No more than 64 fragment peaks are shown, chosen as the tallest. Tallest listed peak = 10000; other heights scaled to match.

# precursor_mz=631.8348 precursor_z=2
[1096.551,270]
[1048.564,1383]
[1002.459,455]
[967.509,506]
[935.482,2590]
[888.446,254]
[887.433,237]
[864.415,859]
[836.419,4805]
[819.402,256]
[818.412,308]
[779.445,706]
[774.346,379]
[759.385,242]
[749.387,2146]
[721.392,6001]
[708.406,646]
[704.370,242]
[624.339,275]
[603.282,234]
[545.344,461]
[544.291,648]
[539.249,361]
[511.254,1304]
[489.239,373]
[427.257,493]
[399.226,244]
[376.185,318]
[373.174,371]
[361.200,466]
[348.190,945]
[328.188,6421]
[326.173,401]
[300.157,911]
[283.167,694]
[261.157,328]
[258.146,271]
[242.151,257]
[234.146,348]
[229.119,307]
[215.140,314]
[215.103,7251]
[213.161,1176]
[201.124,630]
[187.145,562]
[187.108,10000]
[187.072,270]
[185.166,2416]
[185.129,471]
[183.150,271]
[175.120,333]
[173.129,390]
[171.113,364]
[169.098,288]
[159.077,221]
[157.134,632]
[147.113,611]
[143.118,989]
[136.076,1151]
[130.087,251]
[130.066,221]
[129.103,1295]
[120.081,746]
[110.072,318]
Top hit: DVLVDPIYNSK
P(correct): 99%
Modified residues: none | Elemental formula: C57H91N13O19 | Calculated monoisotopic mass: 1261.6554 Da | Share of listed intensity explained: 72% | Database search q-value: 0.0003 | Neutral mass: 1261.655 Da | Order not fixed by the main ion series: D1-V2
Assignments: 187.108 a2 | 215.103 b2 | 328.188 b3 | 721.392 y6 | 836.419 y7 | 935.482 y8 | 185.166 internal VL-CO | 1048.564 y9 | 511.254 y4 | 129.103 y1-H2O | 213.161 internal VL | 136.076 immonium Y | 348.190 y3 | 147.113 y1 | 427.257 b4 | 361.200 y6(2+) | 326.173 internal DPI | 489.239 internal DPIY | 234.146 y2 | 818.412 y7-H2O | 624.339 y5 | 130.087 y1-NH3 | 704.370 y6-NH3
Likely co-fragmented peptide: SGLDLDDPNWK/2 at m/z 630.30, with 258.146 b3 | 373.174 b4 | 544.291 y4 | 774.346 y6 | 887.433 y7 | 1002.459 y8

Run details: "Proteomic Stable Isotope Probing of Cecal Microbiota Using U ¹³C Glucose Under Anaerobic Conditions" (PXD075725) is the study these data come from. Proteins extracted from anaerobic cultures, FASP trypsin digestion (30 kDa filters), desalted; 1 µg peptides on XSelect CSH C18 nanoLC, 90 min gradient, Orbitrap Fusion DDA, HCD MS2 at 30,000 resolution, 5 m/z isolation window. Peptides were produced with trypsin as the protease. The measurements used Orbitrap Fusion Lumos as the mass spectrometer and HCD for fragmentation.